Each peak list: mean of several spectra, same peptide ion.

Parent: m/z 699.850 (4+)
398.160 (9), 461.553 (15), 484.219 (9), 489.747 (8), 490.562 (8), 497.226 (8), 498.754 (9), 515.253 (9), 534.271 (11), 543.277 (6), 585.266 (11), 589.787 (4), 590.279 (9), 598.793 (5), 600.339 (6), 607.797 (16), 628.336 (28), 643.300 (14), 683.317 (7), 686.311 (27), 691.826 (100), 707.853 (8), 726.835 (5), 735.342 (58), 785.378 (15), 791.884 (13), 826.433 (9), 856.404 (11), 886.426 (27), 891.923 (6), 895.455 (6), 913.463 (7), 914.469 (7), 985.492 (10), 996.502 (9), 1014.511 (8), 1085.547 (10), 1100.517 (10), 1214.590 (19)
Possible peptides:
1) YTIHLPTSTAEISPGQDVTVTTHDGR | almost certain
Modifications: none
Elemental formula: C120H190N34O43
Monoisotopic mass: 2795.3726 Da
Share of listed intensity explained: 96%
Bonds covered: 17 of 25
Matched peaks: y13++ = 691.826, y14++ = 735.342, b5 = 628.336, y6 = 686.311, y8 = 886.426, b11 = 1214.590, b11++ = 607.797, y13+++ = 461.553, y7 = 785.378, y12++ = 643.300, y15++ = 791.884, y16++ = 856.404, b10-H2O++ = 534.271, y5 = 585.266, b10 = 1085.547, y9 = 985.492, y10 = 1100.517, b9-H2O++ = 498.754, int(PGQD) = 398.160, y4 = 484.219, b4 = 515.253, b7 = 826.433, b9-H2O = 996.502, b9 = 1014.511, int(PGQDV) = 497.226, y14+++ = 490.562, b13++ = 707.853, y13-NH3++ = 683.317, b8 M+1 = 914.469, b8 = 913.463, b8-H2O = 895.455, a5 = 600.339, b10++ = 543.277, y17++ = 891.923, y14-NH3++ = 726.835, b11-H2O++ = 598.793

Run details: Sample origin: Zea mays. MS2 fragmentation method: CID.